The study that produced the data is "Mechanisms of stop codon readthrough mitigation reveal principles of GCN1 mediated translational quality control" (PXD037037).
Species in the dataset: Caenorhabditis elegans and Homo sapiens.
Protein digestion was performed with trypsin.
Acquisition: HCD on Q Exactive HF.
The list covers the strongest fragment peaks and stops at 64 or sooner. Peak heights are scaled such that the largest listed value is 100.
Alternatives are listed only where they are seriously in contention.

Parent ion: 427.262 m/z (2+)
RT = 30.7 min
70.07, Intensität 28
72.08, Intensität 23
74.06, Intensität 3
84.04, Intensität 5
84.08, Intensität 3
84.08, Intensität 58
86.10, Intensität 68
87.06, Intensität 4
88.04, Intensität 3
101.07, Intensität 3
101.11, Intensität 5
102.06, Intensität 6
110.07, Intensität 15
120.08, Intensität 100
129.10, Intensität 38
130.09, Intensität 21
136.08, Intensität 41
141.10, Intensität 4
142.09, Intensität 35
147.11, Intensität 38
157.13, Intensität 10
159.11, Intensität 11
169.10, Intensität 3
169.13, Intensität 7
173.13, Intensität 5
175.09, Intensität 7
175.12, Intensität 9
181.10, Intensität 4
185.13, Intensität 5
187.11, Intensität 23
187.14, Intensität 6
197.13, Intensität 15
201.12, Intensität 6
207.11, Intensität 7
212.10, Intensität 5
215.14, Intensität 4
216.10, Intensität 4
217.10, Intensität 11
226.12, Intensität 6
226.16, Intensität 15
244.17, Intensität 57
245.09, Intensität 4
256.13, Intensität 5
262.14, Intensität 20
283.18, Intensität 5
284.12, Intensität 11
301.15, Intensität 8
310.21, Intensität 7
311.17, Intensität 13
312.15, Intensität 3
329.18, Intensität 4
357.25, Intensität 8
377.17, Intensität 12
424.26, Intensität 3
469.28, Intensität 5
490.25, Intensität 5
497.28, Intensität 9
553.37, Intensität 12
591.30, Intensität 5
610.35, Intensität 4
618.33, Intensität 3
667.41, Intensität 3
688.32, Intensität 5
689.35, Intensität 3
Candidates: {"K[Carboxymethyl]NPVLPK": "75%"}
Ion assignments:
  147.11 y1
  244.17 y2
  357.25 y3
  553.37 y5
  667.41 y6
  301.15 b2
  497.28 b4
  610.35 b5
  129.10 y1-H2O
  130.09 y1-NH3
  226.16 y2-H2O
  284.12 b2-NH3
  159.11 a1
  469.28 a4
  310.21 internal PVL
  311.17 internal NPV
  424.26 internal NPVL
  70.07 P immonium
  72.08 V immonium
  84.08 K-NH3 immonium
  86.10 L/I immonium
  87.06 N immonium
  101.11 K immonium